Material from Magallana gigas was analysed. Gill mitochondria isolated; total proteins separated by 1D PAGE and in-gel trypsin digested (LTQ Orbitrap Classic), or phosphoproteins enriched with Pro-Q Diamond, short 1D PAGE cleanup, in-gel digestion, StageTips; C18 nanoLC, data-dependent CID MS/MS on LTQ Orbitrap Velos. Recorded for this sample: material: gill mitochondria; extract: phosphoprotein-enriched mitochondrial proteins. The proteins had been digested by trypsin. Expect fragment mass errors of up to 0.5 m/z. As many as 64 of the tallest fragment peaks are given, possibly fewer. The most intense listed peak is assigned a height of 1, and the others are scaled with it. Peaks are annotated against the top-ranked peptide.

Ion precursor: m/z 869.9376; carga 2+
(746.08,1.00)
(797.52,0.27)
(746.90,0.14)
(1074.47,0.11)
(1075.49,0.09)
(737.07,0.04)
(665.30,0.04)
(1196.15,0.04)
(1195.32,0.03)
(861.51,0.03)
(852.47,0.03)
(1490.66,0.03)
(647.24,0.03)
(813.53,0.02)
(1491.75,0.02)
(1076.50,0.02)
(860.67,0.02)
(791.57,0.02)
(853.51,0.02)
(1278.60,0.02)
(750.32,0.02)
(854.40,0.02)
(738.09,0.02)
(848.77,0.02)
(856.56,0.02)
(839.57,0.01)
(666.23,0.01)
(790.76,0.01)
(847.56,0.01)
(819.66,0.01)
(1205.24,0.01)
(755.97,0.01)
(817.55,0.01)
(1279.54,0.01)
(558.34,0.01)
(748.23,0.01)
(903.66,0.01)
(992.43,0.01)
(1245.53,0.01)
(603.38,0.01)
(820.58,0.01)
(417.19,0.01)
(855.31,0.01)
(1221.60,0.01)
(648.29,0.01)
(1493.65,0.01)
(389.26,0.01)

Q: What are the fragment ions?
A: 750.32 (y6), 1074.47 (y9), 1490.66 (y13), 746.08 (y13^2), 665.30 (b6), 1493.65 (b13), 647.24 (b6-H2O), 648.29 (b6-H2O+i), 666.23 (b6+i), 1075.49 (y9+i), 1491.75 (y13+i)

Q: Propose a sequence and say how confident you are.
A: TFPDGFPNLFIEDVK 99%

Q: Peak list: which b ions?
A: b6 and b13.